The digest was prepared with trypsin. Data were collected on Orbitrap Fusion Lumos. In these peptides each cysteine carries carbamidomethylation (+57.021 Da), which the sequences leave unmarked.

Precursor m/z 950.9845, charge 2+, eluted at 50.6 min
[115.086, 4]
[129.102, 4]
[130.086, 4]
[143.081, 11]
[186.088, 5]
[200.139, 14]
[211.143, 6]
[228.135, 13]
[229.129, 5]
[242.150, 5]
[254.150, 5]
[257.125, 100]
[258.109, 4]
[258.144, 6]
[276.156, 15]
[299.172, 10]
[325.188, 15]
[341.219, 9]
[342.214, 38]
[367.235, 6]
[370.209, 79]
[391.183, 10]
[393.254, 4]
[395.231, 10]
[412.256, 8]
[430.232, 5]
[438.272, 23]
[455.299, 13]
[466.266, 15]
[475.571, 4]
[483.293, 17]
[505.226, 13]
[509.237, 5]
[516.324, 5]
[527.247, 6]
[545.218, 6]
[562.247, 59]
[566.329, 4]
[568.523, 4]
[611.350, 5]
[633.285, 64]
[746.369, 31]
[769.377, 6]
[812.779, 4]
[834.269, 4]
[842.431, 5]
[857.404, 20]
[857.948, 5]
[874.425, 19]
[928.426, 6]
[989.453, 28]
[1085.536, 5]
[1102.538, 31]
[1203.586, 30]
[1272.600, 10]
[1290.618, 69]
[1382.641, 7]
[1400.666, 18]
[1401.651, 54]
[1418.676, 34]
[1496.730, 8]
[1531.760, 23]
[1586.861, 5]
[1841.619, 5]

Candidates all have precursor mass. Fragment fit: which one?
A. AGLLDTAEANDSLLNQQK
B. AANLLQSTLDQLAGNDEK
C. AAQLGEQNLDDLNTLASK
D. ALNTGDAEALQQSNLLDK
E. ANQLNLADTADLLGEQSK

Answer: B
The number of matched b and y ions is 2 for A, 18 for B, 2 for C, 1 for D and 1 for E.

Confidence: 0.99
Ion assignments: 115.086 a2 | 129.102 y1-18 | 130.086 y1-17 | 143.081 b2 | 186.088 internal AN | 200.139 internal NL-28 | 228.135 internal NL | 229.129 a3 | 242.150 internal LQ | 257.125 b3 | 258.144 y2-18 | 276.156 y2 | 299.172 internal ANL | 341.219 internal NLL | 342.214 a4 | 370.209 b4 | 391.183 y3 | 412.256 internal ANLL | 430.232 internal LQST | 455.299 a5 | 466.266 b5-17 | 483.293 b5 | 505.226 y4 | 545.218 y5-17 | 562.247 y5 | 611.350 b6 | 633.285 y6 | 746.369 y7 | 857.404 y8-17 | 874.425 y8 | 989.453 y9 | 1102.538 y10 | 1203.586 y11 | 1272.600 y12-18 | 1290.618 y12 | 1400.666 y13-18 | 1401.651 y13-17 | 1418.676 y13 | 1531.760 y14